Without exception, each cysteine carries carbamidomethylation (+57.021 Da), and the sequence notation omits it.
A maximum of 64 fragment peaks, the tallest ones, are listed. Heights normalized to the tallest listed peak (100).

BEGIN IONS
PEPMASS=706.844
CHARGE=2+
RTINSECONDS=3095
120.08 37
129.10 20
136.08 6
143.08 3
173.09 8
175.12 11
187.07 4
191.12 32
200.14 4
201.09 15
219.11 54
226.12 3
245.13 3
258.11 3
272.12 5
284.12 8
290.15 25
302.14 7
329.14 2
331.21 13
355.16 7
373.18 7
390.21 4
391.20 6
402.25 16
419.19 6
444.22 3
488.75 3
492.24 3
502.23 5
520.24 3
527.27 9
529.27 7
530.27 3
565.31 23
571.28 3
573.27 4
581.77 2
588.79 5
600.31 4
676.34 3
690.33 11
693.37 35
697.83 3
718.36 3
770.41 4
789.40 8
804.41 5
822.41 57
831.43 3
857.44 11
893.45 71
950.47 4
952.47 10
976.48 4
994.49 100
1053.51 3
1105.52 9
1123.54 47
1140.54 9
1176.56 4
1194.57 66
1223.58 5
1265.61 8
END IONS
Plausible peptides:
1. FAAETAEQYAGVR - 0.99
Molecular formula: C62H93N17O21
Calculated monoisotopic mass: 1411.6732 Da
Explained intensity: 82%
Bonds covered: 11 of 12
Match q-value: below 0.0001
From protein: Transmembrane protein (TGME49_239610, A0A125YFL5)
Residues: 53-65
Organism: Toxoplasma gondii
Observed mass: 1411.673 Da
Order taken from the database: G11-V12
Interpreted peaks:
  120.08 imm. F
  136.08 imm. Y
  143.08 internal AA
  173.09 internal TA
  175.12 y1+
  191.12 a2+
  201.09 internal AE
  219.11 b2+
  258.11 internal EQ
  272.12 internal AAE
  284.12 internal AET-H2O
  290.15 b3+
  302.14 internal AET
  329.14 internal AEQ
  331.21 y3+
  391.20 a4+
  402.25 y4+
  419.19 b4+
  488.75 y9-H2O++
  492.24 a5+
  502.23 b5-H2O+
  520.24 b5+
  565.31 y5+
  573.27 b6-H2O+
  588.79 y11-H2O++
  676.34 y6-NH3+
  693.37 y6+
  697.83 precursor-H2O++
  804.41 y7-H2O+
  822.41 y7+
  893.45 y8+
  976.48 y9-H2O+
  994.49 y9+
  1105.52 y10-H2O+
  1123.54 y10+
  1176.56 y11-H2O+
  1194.57 y11+
  1265.61 y12+
Apparently also in the isolation window: AKGDAGAFLM(ox)STYVYHNTR, charge 3, m/z 706.67; its peaks: b2+ 200.14, y3+ 390.21, y4+ 527.27, b7+ 571.28, y5+ 690.33, b8+ 718.36, y6+ 789.40, b9+ 831.43, y7+ 952.47, y8+ 1053.51, y9+ 1140.54

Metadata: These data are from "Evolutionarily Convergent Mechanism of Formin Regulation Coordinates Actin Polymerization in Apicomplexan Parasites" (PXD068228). organism=Toxoplasma gondii ME49. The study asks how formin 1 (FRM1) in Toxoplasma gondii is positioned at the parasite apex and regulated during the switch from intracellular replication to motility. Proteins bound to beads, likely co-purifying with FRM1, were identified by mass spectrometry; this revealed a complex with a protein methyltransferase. Sample details: strain: ME49; extract: in-gel tryptic digest. Digestion of the proteins employed trypsin. The measurements were made on Orbitrap Eclipse.